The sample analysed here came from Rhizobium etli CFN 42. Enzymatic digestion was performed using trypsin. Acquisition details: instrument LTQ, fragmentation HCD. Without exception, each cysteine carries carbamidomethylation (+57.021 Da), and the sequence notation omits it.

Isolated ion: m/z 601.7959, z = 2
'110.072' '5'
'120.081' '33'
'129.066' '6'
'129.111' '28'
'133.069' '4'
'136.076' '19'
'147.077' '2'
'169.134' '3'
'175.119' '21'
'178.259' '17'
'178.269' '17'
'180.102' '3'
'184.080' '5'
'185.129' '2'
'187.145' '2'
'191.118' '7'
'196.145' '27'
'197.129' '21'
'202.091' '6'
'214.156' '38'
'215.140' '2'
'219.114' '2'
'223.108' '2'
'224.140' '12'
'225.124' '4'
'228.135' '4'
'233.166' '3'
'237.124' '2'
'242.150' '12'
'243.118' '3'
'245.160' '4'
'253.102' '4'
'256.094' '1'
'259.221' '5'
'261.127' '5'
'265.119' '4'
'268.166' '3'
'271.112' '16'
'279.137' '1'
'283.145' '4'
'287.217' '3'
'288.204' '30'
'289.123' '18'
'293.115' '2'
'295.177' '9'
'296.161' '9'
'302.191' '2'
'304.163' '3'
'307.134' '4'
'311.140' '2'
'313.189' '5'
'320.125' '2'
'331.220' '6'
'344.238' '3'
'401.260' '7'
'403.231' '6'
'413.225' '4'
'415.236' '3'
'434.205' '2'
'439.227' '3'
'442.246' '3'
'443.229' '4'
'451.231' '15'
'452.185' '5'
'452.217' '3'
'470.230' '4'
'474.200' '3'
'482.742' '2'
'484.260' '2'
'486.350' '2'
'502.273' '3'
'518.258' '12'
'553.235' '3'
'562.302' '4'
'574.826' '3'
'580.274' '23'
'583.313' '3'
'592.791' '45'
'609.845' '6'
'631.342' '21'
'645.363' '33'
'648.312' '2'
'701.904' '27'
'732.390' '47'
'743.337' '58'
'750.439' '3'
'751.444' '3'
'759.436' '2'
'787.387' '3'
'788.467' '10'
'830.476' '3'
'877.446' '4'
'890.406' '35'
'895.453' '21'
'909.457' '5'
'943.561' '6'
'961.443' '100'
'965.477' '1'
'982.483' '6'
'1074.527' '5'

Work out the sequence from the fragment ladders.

Precursor record: m/z 601.7959 | charge 2+ | neutral mass 1201.577 Da.

y ions in order from the C-terminus, measured from water plus a proton (19.018):
y1 175.119: +156.101 = R
y2 304.163: +129.044 = E
y3 451.231: +147.068 = F
y4 580.274: +129.043 = E
y5 743.337: +163.063 = Y
y6 890.406: +147.069 = F
y7 961.443: +71.037 = A
y8 1074.527: +113.084 = L/I
How far from the last y ion to MH+? 128.06 = Q

Stepping through the b ions from the N-terminus, beginning from a proton (1.007):
b2 242.150: +241.143 = maybe L/I + Q; order not shown
b3 313.189: +71.039 = A

Spectrum assigned to QIAFYEFER (calc. 1201.577 Da). Telling L from I takes more than these masses.

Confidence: 99%
Annotation: Imm-F at 120.081; Imm-Y at 136.076; y1 at 175.119; int IA at 185.129; int AF-28 at 191.118; a2 at 214.156; int AF at 219.114; b2-18 at 224.140; b2-17 at 225.124; b2 at 242.150; int YE-28 at 265.119; int FY-28 at 283.145; int YE at 293.115; b3-18 at 295.177; b3-17 at 296.161; y2 at 304.163; int FY at 311.140; b3 at 313.189; y3-17 at 434.205; b4-18 at 442.246; b4-17 at 443.229; y3 at 451.231; y4 at 580.274; prec-18^2+ at 592.791; y5 at 743.337; y6 at 890.406; y7 at 961.443; y8 at 1074.527